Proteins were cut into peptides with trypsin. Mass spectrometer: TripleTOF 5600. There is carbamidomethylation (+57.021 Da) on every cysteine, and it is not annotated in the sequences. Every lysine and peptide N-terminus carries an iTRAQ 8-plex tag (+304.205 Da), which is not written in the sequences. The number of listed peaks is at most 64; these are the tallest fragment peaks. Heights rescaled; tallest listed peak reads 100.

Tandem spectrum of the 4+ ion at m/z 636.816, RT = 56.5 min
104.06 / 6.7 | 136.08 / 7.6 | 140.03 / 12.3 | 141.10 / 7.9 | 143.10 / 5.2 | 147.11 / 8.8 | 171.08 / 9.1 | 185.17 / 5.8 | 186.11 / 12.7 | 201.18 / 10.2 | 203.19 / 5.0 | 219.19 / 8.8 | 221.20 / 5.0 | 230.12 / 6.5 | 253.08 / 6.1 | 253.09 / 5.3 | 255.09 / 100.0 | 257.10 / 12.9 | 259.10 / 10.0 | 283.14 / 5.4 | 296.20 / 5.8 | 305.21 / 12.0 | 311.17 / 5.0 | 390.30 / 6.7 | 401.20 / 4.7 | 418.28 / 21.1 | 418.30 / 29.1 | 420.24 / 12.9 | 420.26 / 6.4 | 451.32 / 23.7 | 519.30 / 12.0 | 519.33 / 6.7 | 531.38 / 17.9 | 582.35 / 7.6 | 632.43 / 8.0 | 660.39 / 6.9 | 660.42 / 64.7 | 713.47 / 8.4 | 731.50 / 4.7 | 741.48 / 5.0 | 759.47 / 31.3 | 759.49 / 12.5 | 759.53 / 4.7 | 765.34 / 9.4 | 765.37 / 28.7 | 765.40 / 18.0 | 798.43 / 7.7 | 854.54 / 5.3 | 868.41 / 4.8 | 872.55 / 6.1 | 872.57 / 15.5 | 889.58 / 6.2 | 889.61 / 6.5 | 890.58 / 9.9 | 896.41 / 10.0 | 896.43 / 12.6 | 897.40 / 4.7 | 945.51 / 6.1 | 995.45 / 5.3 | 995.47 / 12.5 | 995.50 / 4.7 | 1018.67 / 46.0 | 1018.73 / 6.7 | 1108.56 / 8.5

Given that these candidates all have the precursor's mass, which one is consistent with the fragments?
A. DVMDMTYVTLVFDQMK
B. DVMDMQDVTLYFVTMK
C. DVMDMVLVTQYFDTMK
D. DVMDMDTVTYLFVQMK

C, DVMDMVLVTQYFDTMK. Compare the matched b and y ions: 5 for A, 5 for B, 8 for C and 5 for D.

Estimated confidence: secure
Annotation: 136.08 imm. Y, 305.21 tag ion, 420.24 b1, 451.32 y1, 519.30 b2, 582.35 y2, 765.37 b4, 798.43 y4, 896.41 b5, 995.47 b6, 1108.56 b7